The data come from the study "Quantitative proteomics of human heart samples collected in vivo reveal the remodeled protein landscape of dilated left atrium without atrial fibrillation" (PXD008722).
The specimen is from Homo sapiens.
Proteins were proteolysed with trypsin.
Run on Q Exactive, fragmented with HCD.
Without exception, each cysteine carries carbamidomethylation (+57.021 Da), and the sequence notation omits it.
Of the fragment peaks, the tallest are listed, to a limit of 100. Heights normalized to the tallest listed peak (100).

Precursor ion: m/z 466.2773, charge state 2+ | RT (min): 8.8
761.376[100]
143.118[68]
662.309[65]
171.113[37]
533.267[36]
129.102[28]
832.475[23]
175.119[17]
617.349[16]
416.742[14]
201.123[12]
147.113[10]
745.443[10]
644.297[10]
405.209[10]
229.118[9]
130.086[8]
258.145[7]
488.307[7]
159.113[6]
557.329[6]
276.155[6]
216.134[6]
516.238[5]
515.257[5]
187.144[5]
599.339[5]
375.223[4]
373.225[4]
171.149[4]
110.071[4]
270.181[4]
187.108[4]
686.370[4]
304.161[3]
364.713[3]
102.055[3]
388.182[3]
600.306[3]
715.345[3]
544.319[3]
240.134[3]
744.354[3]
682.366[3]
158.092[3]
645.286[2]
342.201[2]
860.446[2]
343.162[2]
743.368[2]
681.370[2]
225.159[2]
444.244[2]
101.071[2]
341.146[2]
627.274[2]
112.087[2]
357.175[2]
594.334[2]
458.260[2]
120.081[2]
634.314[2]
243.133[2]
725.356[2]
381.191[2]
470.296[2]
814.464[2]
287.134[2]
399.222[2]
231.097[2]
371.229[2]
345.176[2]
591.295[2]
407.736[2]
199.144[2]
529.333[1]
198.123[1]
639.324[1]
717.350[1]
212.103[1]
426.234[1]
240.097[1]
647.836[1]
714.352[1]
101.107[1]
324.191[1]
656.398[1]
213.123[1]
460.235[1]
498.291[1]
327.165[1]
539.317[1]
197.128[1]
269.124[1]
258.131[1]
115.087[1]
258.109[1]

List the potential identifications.
VSKELVEK 99%

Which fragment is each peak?
101.107 → imm. K
102.055 → imm. E
129.102 → y1-H2O
130.086 → y1-NH3
147.113 → y1
159.113 → a2
187.108 → b2
258.145 → y2-H2O
276.155 → y2
324.191 → ELV-H2O internal
327.165 → SKE-H2O internal
342.201 → ELV internal
345.176 → SKE internal
364.713 → y6-NH3^2
371.229 → KEL internal
373.225 → y6^2
375.223 → y3
407.736 → y7-H2O^2
416.742 → y7^2
426.234 → b4-H2O
444.244 → b4
458.260 → SKEL internal
470.296 → y4-H2O
488.307 → y4
529.333 → a5
539.317 → b5-H2O
557.329 → b5
599.339 → y5-H2O
617.349 → y5
656.398 → b6
745.443 → y6
814.464 → y7-H2O
832.475 → y7
Further peaks fit a co-eluting peptide: AVVEQTER (2+), giving b2 171.113, y1 175.119, b3 270.181, y2 304.161, b4 399.222, y3 405.209, y4 533.267, y5 662.309, y6 761.376, y7 860.446